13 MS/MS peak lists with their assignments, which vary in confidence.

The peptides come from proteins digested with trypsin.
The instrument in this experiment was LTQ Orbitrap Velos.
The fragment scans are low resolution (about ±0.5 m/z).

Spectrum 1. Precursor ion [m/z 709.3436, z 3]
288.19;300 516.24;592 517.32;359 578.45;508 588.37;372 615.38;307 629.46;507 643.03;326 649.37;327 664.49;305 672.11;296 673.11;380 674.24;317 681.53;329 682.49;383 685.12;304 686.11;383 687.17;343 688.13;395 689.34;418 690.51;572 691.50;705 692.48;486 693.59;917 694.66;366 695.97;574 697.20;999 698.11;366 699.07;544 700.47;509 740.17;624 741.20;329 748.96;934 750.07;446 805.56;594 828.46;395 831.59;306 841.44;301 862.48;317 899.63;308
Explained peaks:
| m/z | ion |
|---|---|
| 288.19 | y2 |
| 516.24 | y4 |
| 629.46 | y5 |
| 700.47 | y6 |
| 828.46 | y7 |
| 899.63 | y8 |
| 578.45 | y10^2 |
| 643.03 | y11^2 |
| 693.59 | y12^2 |
| 831.59 | y14^2 |
| 841.44 | b7 |
| 649.37 | b11^2 |
| 748.96 | b13^2 |
| 805.56 | b14^2 |
Peptide call: DGQYYLTEQQAQAILDLR picked at isotope +1
Estimated confidence: 45%
Other contenders: DGQ[Deamidated]YYLTEQQAQAILDLR - 20%; DGQYYLTEQQ[Deamidated]AQAILDLR - 10%; DGQYYLTEQ[Deamidated]QAQAILDLR - 10%
Measured neutral mass: 2125.009 Da (M+1 peak)

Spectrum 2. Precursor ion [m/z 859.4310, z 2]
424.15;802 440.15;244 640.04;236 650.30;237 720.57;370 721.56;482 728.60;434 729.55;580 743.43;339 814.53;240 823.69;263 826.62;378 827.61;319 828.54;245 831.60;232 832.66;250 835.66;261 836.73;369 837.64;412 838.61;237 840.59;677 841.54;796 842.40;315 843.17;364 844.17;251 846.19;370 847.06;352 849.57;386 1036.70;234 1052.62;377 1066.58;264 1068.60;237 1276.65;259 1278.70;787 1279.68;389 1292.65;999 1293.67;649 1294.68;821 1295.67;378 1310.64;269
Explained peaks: nothing assigned
Peptide call: no confident match
Measured neutral mass: 1716.847 Da

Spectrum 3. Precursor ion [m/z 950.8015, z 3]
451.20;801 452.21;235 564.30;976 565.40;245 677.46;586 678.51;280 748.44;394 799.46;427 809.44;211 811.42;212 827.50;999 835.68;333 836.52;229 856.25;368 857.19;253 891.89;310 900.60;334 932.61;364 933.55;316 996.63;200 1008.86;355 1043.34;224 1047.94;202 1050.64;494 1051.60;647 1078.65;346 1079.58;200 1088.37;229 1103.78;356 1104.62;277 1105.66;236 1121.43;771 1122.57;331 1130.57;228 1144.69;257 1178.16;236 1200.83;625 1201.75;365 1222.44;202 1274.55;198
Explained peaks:
| m/z | ion |
|---|---|
| 451.20 | y3 |
| 564.30 | y4 |
| 677.46 | y5 |
| 748.44 | y6 |
| 835.68 | y7 |
| 1050.64 | y9 |
| 1121.43 | y10 |
| 809.44 | b7 |
| 900.60 | b17^2 |
| 1051.60 | b20^2 |
| 799.46 | b15-H2O^2 |
| 452.21 | y3 13C |
| 565.40 | y4 13C |
| 678.51 | y5 13C |
| 836.52 | y7 13C |
| 1122.57 | y10 13C |
Peptide call: DFQSLM[Oxidation]AGETSFLATLANTSALLFER picked at isotope +1
Estimated confidence: 70%
Other contenders: DFQSLM[Oxidation]AGETSFLATLAN[Deamidated]TSALLFER - 10%
A deamidated peptide is hard to tell from a heavier isotope of the unmodified one.
Measured neutral mass: 2849.383 Da (M+1 peak)

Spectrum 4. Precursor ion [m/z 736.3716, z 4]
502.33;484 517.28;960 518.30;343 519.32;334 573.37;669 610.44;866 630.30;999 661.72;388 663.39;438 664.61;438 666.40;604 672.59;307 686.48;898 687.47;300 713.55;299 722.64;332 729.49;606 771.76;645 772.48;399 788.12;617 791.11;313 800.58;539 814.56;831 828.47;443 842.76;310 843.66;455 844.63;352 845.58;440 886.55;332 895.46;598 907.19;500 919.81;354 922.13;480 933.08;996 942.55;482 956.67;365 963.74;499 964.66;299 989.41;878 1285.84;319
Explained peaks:
| m/z | ion |
|---|---|
| 502.33 | y4 |
| 573.37 | y5 |
| 686.48 | y6 |
| 814.56 | y7 |
| 942.55 | y8 |
| 672.59 | y13^2 |
| 963.74 | y18^2 |
| 919.81 | y25^3 |
| 800.58 | b14^2 |
| 886.55 | b16^2 |
| 922.13 | b17^2 |
| 1285.84 | b24^2 |
| 687.47 | y6 13C |
Peptide call: SVN[Deamidated]DVKEDEQILDIGDASAQQLAEILK
Estimated confidence: 45%
Other contenders: SVNDVKEDEQ[Deamidated]ILDIGDASAQQLAEILK - 35%; SVNDVKEDEQILDIGDASAQQLAEILK picked at isotope +1 - 5%
Measured neutral mass: 2941.457 Da

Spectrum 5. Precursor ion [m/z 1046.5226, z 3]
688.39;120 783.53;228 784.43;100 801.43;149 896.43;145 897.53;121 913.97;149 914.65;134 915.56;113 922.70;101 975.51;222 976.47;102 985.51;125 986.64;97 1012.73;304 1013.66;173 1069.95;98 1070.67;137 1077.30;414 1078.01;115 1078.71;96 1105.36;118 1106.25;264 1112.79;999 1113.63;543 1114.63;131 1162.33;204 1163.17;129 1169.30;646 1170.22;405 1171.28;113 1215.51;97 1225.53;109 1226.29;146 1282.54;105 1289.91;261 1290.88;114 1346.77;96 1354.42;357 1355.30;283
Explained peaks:
| m/z | ion |
|---|---|
| 1012.73 | y18^2 |
| 1077.30 | y19^2 |
| 1112.79 | y20^2 |
| 1169.30 | y21^2 |
| 1289.91 | y23^2 |
| 1354.42 | y24^2 |
| 688.39 | b6 |
| 801.43 | b7 |
| 914.65 | b8 |
| 985.51 | b9 |
| 783.53 | y14^2 or b7-H2O |
| 986.64 | b9 13C |
Peptide call: SETIEQLIAEDETLDANE[Methyl]LGEILHAIEK
Estimated confidence: 10%
Other contenders: SETIEQLIAEDETLDANELGEILHAIE[Methyl]K - 10%; SETIEQLIAEDETLDANELGE[Methyl]ILHAIEK - 10%
The fragments leave the site open.
Measured neutral mass: 3136.546 Da

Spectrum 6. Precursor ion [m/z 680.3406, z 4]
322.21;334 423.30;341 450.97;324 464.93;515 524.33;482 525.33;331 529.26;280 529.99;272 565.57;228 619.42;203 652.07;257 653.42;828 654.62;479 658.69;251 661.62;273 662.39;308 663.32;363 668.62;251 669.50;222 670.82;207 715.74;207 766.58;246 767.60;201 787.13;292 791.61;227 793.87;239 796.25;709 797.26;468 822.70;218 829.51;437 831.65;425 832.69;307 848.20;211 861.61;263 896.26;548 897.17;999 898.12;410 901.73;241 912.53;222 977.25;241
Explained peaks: nothing assigned
Peptide call: no peptide assigned
Measured neutral mass: 2717.333 Da

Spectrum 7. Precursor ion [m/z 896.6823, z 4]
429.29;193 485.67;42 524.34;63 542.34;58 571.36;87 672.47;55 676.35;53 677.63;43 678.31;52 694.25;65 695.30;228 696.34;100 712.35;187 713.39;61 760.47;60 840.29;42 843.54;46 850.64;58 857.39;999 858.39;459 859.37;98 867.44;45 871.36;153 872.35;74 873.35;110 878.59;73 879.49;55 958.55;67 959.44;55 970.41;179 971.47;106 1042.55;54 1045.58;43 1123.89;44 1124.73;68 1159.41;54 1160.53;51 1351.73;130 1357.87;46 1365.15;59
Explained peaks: nothing assigned
Peptide call: unknown
Measured neutral mass: 3582.700 Da

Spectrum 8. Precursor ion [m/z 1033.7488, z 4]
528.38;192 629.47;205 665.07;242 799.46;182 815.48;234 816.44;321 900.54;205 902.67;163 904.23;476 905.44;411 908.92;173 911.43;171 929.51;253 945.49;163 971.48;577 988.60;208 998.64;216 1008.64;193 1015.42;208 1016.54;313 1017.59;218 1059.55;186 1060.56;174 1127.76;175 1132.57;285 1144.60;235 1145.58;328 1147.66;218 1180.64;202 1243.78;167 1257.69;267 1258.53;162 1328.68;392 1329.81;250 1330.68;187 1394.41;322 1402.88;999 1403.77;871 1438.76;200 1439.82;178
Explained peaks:
| m/z | ion |
|---|---|
| 815.48 | y7 |
| 1059.55 | y9 |
| 908.92 | y16^2 |
| 1402.88 | y25^2 |
| 816.44 | b7 |
| 929.51 | b8 |
| 1016.54 | b9 |
| 1144.60 | b11 |
| 1257.69 | b12 |
| 629.47 | b12^2 |
| 1328.68 | b13 |
| 665.07 | b13^2 |
| 1243.78 | b24^2 |
| 799.46 | b7-NH3 |
| 911.43 | b8-H2O |
| 1017.59 | b9 13C |
| 1258.53 | b12 13C |
| 1329.81 | b13 13C |
Peptide call: NEQMAELLSGALAPETLAESFIAVC[Carbamidomethyl]GEQLDEN[Deamidated]GQNLIR
Estimated confidence: 45%
Other contenders: NEQMAELLSGALAPETLAESFIAVC[Carbamidomethyl]GEQLDENGQN[Deamidated]LIR - 10%; NEQMAELLSGALAPETLAESFIAVC[Carbamidomethyl]GEQLDENGQ[Deamidated]NLIR - 5%
The fragments leave the site open.
Measured neutral mass: 4130.966 Da

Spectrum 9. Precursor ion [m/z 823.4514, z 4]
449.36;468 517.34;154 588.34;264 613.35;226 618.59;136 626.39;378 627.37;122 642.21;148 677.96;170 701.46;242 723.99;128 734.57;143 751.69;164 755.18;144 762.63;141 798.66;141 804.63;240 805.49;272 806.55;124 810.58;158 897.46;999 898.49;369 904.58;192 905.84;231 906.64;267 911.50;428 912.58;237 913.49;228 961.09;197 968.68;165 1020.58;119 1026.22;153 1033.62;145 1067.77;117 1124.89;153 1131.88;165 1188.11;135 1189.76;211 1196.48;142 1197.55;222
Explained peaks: nothing assigned
Peptide call: unidentified
Measured neutral mass: 3289.776 Da

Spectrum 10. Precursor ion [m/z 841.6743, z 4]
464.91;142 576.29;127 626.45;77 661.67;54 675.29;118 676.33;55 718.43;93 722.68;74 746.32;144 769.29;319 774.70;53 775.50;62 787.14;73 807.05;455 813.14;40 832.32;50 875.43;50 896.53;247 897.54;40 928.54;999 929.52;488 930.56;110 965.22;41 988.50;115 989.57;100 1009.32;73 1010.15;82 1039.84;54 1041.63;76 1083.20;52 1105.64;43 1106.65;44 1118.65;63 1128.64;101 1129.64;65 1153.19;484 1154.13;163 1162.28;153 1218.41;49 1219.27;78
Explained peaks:
| m/z | ion |
|---|---|
| 928.54 | y8 |
| 464.91 | y8^2 |
| 1041.63 | y9 |
| 1128.64 | y10 |
| 787.14 | y14^2 |
| 965.22 | y17^2 |
| 626.45 | b11^2 |
| 718.43 | b13^2 |
| 896.53 | b16^2 |
| 1083.20 | b19^2 |
| 1118.65 | b20^2 |
| 746.32 | b20^3 |
| 1162.28 | b21^2 |
| 1153.19 | b21-H2O^2 |
| 929.52 | y8 13C |
| 1129.64 | y10 13C |
Peptide call: HHQTYVN[Deamidated]NANAALENLPEFASLPVEELITK
Estimated confidence: 20%
Other contenders: HHQTYVNNAN[Deamidated]AALENLPEFASLPVEELITK - 20%; HHQTYVNN[Deamidated]ANAALENLPEFASLPVEELITK - 20%; HHQ[Deamidated]TYVNNANAALENLPEFASLPVEELITK - 15%
The fragments leave the site open.
Measured neutral mass: 3362.668 Da

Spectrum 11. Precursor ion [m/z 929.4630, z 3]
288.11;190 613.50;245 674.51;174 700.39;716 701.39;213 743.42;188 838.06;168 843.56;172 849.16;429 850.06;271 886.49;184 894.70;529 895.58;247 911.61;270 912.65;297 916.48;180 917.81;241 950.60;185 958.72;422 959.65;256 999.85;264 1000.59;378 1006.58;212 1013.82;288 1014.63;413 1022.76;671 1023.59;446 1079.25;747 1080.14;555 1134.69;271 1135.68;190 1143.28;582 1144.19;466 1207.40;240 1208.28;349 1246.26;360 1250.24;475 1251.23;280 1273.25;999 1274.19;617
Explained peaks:
| m/z | ion |
|---|---|
| 288.11 | y2 |
| 674.51 | y10^2 |
| 894.70 | y14^2 |
| 958.72 | y15^2 |
| 1022.76 | y16^2 |
| 1079.25 | y17^2 |
| 1143.28 | y18^2 |
| 1207.40 | y19^2 |
| 1273.25 | y20^2 |
| 849.16 | y20^3 |
| 743.42 | b6 |
| 1250.24 | b20^2 |
Peptide call: LQMQ[Deamidated]QLQQNNIVYFDLDKYDIR
Estimated confidence: 35%
Other contenders: LQMQQ[Deamidated]LQQNNIVYFDLDKYDIR - 25%; LQMQQLQQNN[Deamidated]IVYFDLDKYDIR - 10%; LQ[Deamidated]MQQLQQNNIVYFDLDKYDIR - 5%
The fragments leave the site open.
Measured neutral mass: 2785.367 Da

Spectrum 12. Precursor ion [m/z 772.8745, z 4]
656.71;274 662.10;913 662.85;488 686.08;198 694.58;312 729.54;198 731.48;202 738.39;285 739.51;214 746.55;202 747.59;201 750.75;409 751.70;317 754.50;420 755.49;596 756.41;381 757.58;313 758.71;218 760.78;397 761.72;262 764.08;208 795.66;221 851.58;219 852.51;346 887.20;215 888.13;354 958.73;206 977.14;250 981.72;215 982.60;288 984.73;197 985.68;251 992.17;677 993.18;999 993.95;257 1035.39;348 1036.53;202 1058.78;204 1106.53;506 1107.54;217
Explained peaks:
| m/z | ion |
|---|---|
| 738.39 | y6 |
| 851.58 | y14^2 |
| 887.20 | y15^2 |
| 992.17 | y17^2 |
| 795.66 | y22^3 |
| 1035.39 | b10 |
| 1106.53 | b11 |
| 694.58 | b14^2 |
| 750.75 | b15^2 |
| 1036.53 | b10 13C |
| 1107.54 | b11 13C |
Peptide call: FPAIIYGGSEAPIAIE[Methyl]LDHDQVM[Oxidation]NMQAK
Estimated confidence: 15%
Other contenders: FPAIIYGGSEAPIAIE[Methyl]LDHDQVMNM[Oxidation]QAK - 10%
The fragments leave the site open.
Measured neutral mass: 3087.469 Da

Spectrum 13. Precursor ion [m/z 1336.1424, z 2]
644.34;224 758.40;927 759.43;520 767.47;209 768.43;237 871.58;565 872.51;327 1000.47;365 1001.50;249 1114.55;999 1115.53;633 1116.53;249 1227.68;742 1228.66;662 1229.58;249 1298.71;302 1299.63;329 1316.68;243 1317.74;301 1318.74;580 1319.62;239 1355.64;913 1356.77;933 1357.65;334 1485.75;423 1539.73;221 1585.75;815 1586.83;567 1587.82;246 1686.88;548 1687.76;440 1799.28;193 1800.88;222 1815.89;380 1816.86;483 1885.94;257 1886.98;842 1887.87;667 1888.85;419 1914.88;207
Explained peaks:
| m/z | ion |
|---|---|
| 644.34 | y5 |
| 758.40 | y6 |
| 871.58 | y7 |
| 1228.66 | y10 |
| 1299.63 | y11 |
| 1356.77 | y12 |
| 1485.75 | y13 |
| 1586.83 | y14 |
| 1815.89 | y16 |
| 1886.98 | y17 |
| 1800.88 | b18 |
| 767.47 | b8-H2O |
| 768.43 | b8-NH3 |
| 1355.64 | b14-NH3 |
| 1539.73 | b16-NH3 |
| 1885.94 | a19 |
| 1000.47 | y8 or y18^2 |
| 759.43 | y6 13C |
| 872.51 | y7 13C |
| 1229.58 | y10 13C |
| 1357.65 | y12 13C |
| 1587.82 | y14 13C |
| 1816.86 | y16 13C |
| 1887.87 | y17 13C |
Peptide call: NANDGISIAQTTEGALN[Deamidated]EINNNLQR
Estimated confidence: 35%
Other contenders: NANDGISIAQ[Deamidated]TTEGALNEINNNLQR - 30%; NANDGISIAQTTEGALNEIN[Deamidated]NNLQR - 10%
The fragments leave the site open.
Measured neutral mass: 2670.270 Da